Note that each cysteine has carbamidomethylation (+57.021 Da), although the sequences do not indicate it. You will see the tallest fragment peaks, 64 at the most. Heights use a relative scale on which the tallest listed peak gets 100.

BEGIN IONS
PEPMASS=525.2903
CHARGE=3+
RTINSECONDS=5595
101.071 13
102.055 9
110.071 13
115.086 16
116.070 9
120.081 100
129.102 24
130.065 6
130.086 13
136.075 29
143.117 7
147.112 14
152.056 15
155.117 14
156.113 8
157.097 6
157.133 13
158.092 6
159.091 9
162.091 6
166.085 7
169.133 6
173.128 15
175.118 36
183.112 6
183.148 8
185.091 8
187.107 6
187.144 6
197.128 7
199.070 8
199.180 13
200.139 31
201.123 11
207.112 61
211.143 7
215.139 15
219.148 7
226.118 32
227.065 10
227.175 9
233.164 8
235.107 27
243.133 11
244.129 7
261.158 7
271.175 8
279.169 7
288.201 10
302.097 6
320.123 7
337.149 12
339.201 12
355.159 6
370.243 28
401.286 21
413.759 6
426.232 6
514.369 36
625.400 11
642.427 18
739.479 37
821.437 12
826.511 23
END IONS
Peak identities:
y1 +R: 175.118
y2 +I: 288.201
y3 +I: 401.286
y4 +L: 514.369
y5 +Q: 642.427
y6 +P: 739.479
y6²⁺: 370.243
y7 +S: 826.511
y7²⁺: 413.759
b2 +SF: 235.107
y1-NH3: 158.092
y2-NH3: 271.175
y5-NH3: 625.400
a2: 207.112
int. GV-CO: 129.102
int. GV: 157.097
int. SP: 185.091
int. VS: 187.107
int. LI-CO: 199.180
int. IE-CO: 215.139
int. PQ: 226.118
int. LI: 227.175
int. FI-CO: 233.164
int. IE: 243.133
int. GVS: 244.129
int. FI: 261.158
int. EDG: 302.097
int. PQL: 339.201
int. SPQL: 426.232
Q immonium: 101.071
E immonium: 102.055
F immonium: 120.081
Best candidate: SFIEDGVSPQLIIR (prob. 0.99)
Modifications: none; Calculated monoisotopic mass: 1572.8512 Da; Cleavages seen: 8 of 13; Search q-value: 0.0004; Neutral mass: 1572.849 Da; Order taken from the database: S1-F2, I3-V7

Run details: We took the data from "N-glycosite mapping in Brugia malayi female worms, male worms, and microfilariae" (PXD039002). Taxon: Brugia malayi. Sample details: material: microfilariae; time: microfilariae; treatment: PNGase F deglycosylation in 18O water; extract: total tryptic peptides (no enrichment). Protein cleavage by trypsin. Setup: Q Exactive, HCD.